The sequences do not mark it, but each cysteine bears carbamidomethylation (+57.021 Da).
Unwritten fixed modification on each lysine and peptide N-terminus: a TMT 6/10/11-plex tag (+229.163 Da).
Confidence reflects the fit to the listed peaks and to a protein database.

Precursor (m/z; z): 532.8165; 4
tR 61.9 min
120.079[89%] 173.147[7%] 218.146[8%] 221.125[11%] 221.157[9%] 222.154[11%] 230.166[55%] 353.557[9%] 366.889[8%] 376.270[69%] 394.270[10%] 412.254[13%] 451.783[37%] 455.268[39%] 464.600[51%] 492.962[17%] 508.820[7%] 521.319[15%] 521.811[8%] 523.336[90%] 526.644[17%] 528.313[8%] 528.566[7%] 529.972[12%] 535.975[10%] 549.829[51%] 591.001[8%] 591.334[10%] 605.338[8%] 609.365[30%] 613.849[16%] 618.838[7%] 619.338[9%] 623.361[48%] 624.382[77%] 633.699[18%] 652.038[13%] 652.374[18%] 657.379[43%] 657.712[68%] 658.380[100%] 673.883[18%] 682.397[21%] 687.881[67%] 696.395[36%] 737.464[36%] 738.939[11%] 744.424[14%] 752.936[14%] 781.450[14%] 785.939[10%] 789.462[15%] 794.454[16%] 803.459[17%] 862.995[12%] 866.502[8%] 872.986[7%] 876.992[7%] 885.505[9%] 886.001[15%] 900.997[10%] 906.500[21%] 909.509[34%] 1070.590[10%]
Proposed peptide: SLKDRGFELTFK
Reliability: 99%
Modified residues: only the fixed ones; Formula: C90[13C]12H165N20[15N]3O25; Precursor error: -13.7 ppm; Backbone bonds with an ion: 8 of 11; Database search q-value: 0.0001; Order not fixed by the main ion series: S1-K3, G6-F7
Peak identities:
mz,ion
376.270,y1
523.336,y2
624.382,y3
737.464,y4
866.502,y5
1070.590,y7
613.849,y8++
394.270,b3++
451.783,b4++
353.557,b5+++
696.395,b8++
464.600,b8+++
752.936,b9++
803.459,b10++
535.975,b10+++
876.992,b11++
605.338,y8-NH3++
521.319,b5-NH3++
549.829,b6-NH3++
623.361,b7-NH3++
687.881,b8-NH3++
744.424,b9-NH3++
794.454,b10-H2O++
528.313,parent-H2O++++
120.079,immonium F
230.166,whole tag
528.566,parent-H2O++++ isotope

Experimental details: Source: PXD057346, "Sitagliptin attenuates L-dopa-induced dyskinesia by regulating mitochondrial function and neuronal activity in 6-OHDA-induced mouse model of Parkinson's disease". Origin (species): Mus musculus. Sample conditions: run type: fraction series; material: striatum; mixed conditions: vehicle + L-dopa and sitagliptin + L-dopa; fraction: fraction 01. Cleavage enzyme: trypsin. Mass spectrometer: Orbitrap Exploris 240. Fragmentation method: HCD.